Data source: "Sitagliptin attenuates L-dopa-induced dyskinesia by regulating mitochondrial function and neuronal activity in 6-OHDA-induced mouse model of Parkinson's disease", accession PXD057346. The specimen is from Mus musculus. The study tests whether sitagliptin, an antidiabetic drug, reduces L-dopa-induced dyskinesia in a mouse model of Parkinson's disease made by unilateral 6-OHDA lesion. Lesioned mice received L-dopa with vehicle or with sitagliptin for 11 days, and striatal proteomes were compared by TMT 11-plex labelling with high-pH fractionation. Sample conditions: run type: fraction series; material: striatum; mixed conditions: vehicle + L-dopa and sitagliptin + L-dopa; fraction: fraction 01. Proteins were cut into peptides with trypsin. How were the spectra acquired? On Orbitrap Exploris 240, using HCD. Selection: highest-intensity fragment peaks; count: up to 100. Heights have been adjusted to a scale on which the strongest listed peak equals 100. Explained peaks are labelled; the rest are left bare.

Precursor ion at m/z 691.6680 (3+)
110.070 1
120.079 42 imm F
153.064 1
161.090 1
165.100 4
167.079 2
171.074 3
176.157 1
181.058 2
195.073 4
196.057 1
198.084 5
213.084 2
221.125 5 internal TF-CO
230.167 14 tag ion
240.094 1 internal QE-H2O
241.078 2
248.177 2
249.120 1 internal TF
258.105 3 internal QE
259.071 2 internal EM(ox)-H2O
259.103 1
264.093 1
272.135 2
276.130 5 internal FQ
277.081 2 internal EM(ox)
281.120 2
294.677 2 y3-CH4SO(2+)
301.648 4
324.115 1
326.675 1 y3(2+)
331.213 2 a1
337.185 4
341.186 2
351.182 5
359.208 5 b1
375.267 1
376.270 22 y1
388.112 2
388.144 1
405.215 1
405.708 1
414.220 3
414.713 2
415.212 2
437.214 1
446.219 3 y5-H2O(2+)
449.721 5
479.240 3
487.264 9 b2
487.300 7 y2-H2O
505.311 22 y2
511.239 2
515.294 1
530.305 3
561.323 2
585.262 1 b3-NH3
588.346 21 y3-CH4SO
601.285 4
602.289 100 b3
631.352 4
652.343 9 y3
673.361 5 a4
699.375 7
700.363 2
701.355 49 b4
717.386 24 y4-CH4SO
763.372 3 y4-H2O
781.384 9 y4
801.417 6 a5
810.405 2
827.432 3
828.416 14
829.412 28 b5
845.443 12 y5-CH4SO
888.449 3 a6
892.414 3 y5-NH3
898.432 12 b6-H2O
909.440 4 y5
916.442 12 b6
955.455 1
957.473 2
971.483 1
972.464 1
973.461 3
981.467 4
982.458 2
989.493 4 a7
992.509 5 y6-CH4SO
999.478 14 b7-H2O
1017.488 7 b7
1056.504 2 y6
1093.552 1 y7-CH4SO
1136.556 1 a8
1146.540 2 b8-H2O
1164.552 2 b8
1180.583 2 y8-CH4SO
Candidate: (tmt)-EQDVQSTFQEM(ox)EK(tmt), near certain
Elemental formula: C82[13C]8H143N19[15N]2O32S
Monoisotopic mass: 2072.0138 Da
Mass error: -15.2 ppm
Share of listed intensity explained: 79%
Cleavages seen: 12 of 12
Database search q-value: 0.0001
From protein: 3-oxoacyl-[acyl-carrier-protein] reductase (Cbr4, Q91VT4)
Protein positions: 60-72
Organism: Mus musculus
Observed mass: 2071.982 Da